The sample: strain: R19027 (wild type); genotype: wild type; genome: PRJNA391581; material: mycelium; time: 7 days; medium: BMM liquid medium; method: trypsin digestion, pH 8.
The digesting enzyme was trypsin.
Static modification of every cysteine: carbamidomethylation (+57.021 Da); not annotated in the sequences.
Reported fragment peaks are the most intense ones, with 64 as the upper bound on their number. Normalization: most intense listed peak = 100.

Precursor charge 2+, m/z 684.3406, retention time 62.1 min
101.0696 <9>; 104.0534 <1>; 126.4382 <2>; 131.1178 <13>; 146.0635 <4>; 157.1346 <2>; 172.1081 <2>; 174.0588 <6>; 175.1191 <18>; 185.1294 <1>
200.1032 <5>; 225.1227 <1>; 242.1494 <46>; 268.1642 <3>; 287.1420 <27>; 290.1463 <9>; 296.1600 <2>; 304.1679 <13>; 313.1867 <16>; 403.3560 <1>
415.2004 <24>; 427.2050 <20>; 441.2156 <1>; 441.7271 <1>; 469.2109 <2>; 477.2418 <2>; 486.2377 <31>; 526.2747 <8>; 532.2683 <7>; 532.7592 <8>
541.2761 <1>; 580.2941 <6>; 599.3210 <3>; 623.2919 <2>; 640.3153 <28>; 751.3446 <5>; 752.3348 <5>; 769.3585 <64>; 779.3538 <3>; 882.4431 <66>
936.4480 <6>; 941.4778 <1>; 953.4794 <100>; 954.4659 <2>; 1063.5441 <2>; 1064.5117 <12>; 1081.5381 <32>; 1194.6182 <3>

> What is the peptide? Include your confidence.
[+42.0106]-MLQAIENVHDR (confident, 99%)

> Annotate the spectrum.
175.1191 y1, 290.1463 y2, 427.2050 y3, 526.2747 y4, 640.3153 y5, 769.3585 y6, 882.4431 y7, 441.7271 y7++, 953.4794 y8, 477.2418 y8++, 1081.5381 y9, 541.2761 y9++, 1194.6182 y10, 174.0588 b1, 287.1420 b2, 415.2004 b3, 486.2377 b4, 599.3210 b5, 941.4778 b8, 623.2919 y5-NH3, 751.3446 y6-H2O, 752.3348 y6-NH3, 936.4480 y8-NH3, 1064.5117 y9-NH3, 532.2683 y9-H2O++, 532.7592 y9-NH3++, 469.2109 b4-NH3, 146.0635 a1, 157.1346 int. AI-CO, 172.1081 int. QA-CO, 185.1294 int. AI, 200.1032 int. QA, 242.1494 int. LQ, 313.1867 int. LQA, 101.0696 Q immonium, 104.0534 M immonium